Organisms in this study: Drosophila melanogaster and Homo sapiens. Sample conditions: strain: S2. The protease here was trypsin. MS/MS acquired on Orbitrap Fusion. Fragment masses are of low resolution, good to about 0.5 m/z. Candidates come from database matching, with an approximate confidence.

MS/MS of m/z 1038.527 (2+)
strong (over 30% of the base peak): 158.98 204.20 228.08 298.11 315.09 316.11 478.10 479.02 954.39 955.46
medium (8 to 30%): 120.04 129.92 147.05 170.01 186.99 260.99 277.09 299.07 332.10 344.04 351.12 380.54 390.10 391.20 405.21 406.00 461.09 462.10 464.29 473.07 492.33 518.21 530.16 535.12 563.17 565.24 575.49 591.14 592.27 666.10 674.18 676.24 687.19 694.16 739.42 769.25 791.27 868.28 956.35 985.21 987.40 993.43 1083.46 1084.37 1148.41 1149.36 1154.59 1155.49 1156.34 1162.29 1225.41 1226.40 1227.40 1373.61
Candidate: WQYLLFAAEPYETIGFK - secure
Formula: C103H142N20O26
Calculated mass: 2075.0404 Da
Matched intensity: 38%
Bond coverage: 12 of 16
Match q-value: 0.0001
Organism: Drosophila melanogaster
Order taken from the database: W1-Q2, L5-F6, P10-Y11, G15-F16
Fragment ions: imm(F) = 120.04, y1+ = 147.05, y2-NH3+ = 277.09, b2-NH3+ = 298.11, b2+ = 315.09, y3+ = 351.12, b3-NH3+ = 461.09, y4+ = 464.29, b3+ = 478.10, a4+ = 563.17, y5+ = 565.24, b4+ = 591.14, y6-H2O+ or a5+ = 676.24, b5-NH3+ = 687.19, y6+ = 694.16, y8+ = 954.39, b8+ = 993.43, y9+ = 1083.46, y9+ isotope = 1084.37, y10+ = 1154.59, y11+ = 1225.41